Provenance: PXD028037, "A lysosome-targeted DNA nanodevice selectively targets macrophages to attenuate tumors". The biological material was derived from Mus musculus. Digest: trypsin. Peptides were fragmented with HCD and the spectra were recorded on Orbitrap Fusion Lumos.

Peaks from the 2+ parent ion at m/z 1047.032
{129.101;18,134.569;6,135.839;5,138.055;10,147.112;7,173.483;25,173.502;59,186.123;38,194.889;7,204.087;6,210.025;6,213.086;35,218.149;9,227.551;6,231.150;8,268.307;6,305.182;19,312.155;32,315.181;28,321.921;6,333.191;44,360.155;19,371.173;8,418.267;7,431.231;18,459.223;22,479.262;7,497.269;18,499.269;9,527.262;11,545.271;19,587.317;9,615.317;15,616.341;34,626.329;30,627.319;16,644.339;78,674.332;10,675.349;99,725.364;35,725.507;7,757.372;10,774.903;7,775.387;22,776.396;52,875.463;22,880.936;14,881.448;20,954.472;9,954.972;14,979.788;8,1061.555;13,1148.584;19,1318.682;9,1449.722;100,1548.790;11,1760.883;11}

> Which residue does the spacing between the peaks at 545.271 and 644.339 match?
Gap 99.068: valine (V), residue mass 99.068.

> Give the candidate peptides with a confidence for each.
GKFPDVPGFSWVTPC[+57.0215]ISAK
ID confidence: 0.99

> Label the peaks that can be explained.
1449.722 is y13, 675.349 is y6, 644.339 is b6, 776.396 is y7, 333.191 is b3, 186.123 is b2, 213.086 is int. PD, 725.364 is y13(2+), 616.341 is a6, 312.155 is int. PDV, 626.329 is b6-18, 315.181 is b3-18, 875.463 is y8, 459.223 is int. FPDV, 545.271 is b5, 1148.584 is y10, 360.155 is int. FPD, 305.182 is y3, 129.101 is y1-18, 627.319 is b6-17, 954.972 is y17(2+) iso1, 880.936 is y16(2+), 1061.555 is y9, 1548.790 is y14, 527.262 is b5-18, 1760.883 is y16, 674.332 is int. PGFSWV, 954.472 is y17(2+), 218.149 is y2, 371.173 is int. PC[+57.0215]I, 774.903 is y14(2+), 418.267 is y4, 147.112 is y1

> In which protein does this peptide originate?
Arginase-1 (Arg1, Q61176), residues 154 to 172.